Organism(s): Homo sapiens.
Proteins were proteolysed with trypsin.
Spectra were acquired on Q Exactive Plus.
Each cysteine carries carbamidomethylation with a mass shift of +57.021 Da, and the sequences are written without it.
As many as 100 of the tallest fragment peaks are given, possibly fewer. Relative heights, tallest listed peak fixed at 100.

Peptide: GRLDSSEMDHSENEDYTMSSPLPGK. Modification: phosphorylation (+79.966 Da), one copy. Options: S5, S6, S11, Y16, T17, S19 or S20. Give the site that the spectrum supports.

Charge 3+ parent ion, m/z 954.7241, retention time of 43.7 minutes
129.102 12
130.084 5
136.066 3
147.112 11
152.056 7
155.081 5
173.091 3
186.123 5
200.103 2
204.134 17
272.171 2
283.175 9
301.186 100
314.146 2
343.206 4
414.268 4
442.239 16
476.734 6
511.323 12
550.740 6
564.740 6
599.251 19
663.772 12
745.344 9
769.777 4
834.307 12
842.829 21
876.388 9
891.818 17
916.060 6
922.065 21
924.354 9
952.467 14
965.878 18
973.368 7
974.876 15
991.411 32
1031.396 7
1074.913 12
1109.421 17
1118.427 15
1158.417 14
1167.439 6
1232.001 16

Answer: S11 (GRLDSSEMDHS[Phospho]ENEDYTMSSPLPGK). On the basis of b7 at 745.344, b8 at 876.388 and b9 at 991.411, the site that fits is S11, not S6. Putting the modification on S11 matches b13^2 at 769.777, b14^2 at 834.307 and b15^2 at 891.818; putting it on Y16 does not. It is S11, and not S5, that fits b7 at 745.344, b8 at 876.388 and b9 at 991.411.

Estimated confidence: 0.99
Peak assignments:
147.11 y1
204.13 y2
301.19 y3
414.27 y4
511.32 y5
1167.44 y20^2
442.24 b4
745.34 b7
876.39 b8
991.41 b9
564.74 b10^2
769.78 b13^2
834.31 b14^2
891.82 b15^2
129.10 y1-H2O
130.08 y1-NH3
186.12 y2-H2O
283.18 y3-H2O
599.25 b11-H3PO4^2
663.77 b12-H3PO4^2
842.83 b15-H3PO4^2
924.35 b16-H3PO4^2
974.88 b17-H3PO4^2
922.07 prec-H3PO4^3
155.08 internal-PG